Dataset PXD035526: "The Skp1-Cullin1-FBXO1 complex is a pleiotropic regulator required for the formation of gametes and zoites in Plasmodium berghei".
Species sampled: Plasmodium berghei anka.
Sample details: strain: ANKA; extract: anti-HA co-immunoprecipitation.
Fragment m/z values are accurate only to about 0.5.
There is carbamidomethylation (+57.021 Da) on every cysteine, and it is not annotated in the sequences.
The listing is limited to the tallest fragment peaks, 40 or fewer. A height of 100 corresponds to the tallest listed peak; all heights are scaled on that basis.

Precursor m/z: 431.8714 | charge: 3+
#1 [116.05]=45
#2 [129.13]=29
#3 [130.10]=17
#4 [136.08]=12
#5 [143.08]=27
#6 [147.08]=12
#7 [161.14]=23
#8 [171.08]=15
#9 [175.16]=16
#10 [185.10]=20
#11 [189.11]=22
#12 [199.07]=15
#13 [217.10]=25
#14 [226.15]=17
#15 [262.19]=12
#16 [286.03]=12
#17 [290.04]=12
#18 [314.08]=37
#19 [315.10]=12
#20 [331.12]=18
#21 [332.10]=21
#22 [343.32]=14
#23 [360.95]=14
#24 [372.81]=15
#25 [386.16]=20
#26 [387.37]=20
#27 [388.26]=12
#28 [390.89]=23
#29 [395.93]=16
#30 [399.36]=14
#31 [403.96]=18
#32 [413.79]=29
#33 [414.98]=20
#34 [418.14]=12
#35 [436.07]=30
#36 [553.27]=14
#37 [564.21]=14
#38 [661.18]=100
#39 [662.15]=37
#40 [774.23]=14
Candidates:
#1 STDSEIPKCEK | firm
Mods: only the fixed ones
Monoisotopic mass: 1292.5918 Da
Matched intensity: 36%
Residues whose order the peaks leave open: S1-T2, D3-S4, C9-E10
Peak annotations: 147.08 y1, 189.11 b2, 286.03 b3-H2O, 331.12 y5^2 or y8^3, 390.89 b4, 418.14 y3-H2O, 436.07 y3, 553.27 y9^2, 564.21 y4, 661.18 y5, 662.15 y5 iso1, 774.23 y6